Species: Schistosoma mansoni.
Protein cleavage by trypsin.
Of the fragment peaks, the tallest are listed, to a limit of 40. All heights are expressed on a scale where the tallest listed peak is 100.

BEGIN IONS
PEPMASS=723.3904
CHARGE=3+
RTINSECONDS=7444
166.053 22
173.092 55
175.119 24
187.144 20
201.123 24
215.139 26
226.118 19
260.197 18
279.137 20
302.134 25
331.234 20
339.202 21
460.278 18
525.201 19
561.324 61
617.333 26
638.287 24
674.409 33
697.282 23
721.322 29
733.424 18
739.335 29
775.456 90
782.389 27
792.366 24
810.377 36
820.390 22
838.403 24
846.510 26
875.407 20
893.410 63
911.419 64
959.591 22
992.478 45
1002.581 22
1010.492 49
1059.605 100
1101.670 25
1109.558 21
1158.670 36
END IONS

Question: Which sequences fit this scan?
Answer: TAGSAGDHLTVVGGGITLTEALK (very high)

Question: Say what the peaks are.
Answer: 173.092 [b2] | 187.144 [int. LT-CO] | 201.123 [int. TV] | 215.139 [int. LT] | 260.197 [y2] | 302.134 [int. TEA] | 331.234 [y3] | 460.278 [y4] | 561.324 [y5] | 674.409 [y6] | 775.456 [y7] | 792.366 [b9-H2O] | 810.377 [b9] | 893.410 [b10-H2O] | 911.419 [b10] | 992.478 [b11-H2O] | 1002.581 [y10] | 1010.492 [b11] | 1059.605 [y11] | 1109.558 [b12] | 1158.670 [y12]

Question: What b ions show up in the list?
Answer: b2, b9, b10, b11 and b12.

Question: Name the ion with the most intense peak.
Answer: mz=1059.605; ion=y11; description=the last 11 residues (GGGITLTEALK), charge 1+

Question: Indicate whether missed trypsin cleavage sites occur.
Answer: Count: 0.

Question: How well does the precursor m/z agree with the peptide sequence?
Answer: Calculated m/z: 723.3901; error: +0.4 ppm.